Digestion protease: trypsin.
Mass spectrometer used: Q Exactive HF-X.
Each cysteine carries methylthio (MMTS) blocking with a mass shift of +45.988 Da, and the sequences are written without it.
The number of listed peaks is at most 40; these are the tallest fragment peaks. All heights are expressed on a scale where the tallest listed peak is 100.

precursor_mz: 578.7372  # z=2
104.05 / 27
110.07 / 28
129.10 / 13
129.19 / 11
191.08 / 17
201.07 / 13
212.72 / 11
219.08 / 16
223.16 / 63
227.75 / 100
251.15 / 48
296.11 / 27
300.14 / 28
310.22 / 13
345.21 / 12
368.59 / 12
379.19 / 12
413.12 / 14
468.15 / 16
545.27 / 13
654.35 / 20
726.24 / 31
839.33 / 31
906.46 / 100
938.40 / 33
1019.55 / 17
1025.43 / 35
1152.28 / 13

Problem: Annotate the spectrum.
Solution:
- y2 +CK, 296.11
- y4 +GD, 468.15
- y6 +EE, 726.24
- y7 +I, 839.33
- y8 +V, 938.40
- y9 +S, 1025.43
- b2 +MS, 219.08
- y1-H2O, 129.10
- b2-H2O, 201.07
- b3-H2O, 300.14
- a2, 191.08
- immonium M, 104.05

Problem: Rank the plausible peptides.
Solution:
- MSVIEEGDCK (0.99)

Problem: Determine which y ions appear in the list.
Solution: y2, y4, y6, y7, y8 and y9.

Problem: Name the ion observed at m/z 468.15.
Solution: mz=468.15; ion=y4; description=the last 4 residues (GDCK), charge 1+

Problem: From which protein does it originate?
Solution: Glycogen phosphorylase, brain form (PYGB, P11216), residues 429 to 438.

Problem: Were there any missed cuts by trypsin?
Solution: No missed sites.